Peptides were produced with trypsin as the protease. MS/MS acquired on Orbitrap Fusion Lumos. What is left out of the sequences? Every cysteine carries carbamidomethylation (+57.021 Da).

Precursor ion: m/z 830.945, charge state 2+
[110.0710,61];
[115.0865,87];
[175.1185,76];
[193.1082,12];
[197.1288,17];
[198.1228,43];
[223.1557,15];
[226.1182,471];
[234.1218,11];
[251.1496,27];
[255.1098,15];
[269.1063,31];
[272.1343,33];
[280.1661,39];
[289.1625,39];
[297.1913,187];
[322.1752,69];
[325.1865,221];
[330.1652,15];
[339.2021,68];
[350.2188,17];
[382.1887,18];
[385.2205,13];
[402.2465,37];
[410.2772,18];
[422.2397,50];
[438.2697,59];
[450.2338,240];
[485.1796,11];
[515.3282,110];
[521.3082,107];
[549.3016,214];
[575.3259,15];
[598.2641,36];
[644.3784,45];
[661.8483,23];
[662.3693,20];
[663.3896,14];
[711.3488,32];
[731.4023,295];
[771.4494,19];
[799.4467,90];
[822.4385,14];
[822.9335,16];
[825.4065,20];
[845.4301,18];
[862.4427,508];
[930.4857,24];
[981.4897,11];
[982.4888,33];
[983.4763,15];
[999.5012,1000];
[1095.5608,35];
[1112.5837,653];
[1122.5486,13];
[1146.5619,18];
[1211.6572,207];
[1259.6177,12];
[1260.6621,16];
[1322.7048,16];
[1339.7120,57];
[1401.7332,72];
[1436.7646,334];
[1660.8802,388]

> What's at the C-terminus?
Residue: arginine (R).

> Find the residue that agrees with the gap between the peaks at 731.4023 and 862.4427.
The spacing of 131.0404 matches methionine (M), whose residue mass is 131.0405.

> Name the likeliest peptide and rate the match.
- [-17.0265]-QLPQVLHMSELLNR, confident

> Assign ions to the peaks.
175.12 = y1; 289.16 = y2; 402.25 = y3; 515.33 = y4; 731.40 = y6; 862.44 = y7; 999.50 = y8; 1112.58 = y9; 1211.66 = y10; 1339.71 = y11; 1436.76 = y12; 322.18 = b3; 450.23 = b4; 549.30 = b5; 799.45 = b7; 930.49 = b8; 1146.56 = b10; 272.13 = y2-17; 385.22 = y3-17; 981.49 = y8-18; 1095.56 = y9-17; 661.85 = y11-17^2+; 197.13 = a2; 422.24 = a4; 521.31 = a5; 771.45 = a7; 822.44 = prec-17^2+; 1660.88 = prec; 198.12 = internal PQ-28; 223.16 = internal LH-28; 226.12 = internal PQ; 251.15 = internal LH; 269.11 = internal HM; 325.19 = internal PQV; 330.17 = internal SEL; 339.20 = internal LPQ; 350.22 = internal VLH; 382.19 = internal LHM; 438.27 = internal LPQV; 485.18 = internal HMSE; 575.33 = internal PQVLH; 110.07 = imm H; 822.93 = prec-17^2+ M+1

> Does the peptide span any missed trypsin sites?
The peptide contains none.

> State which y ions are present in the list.
y1, y2, y3, y4, y6, y7, y8, y9, y10, y11 and y12.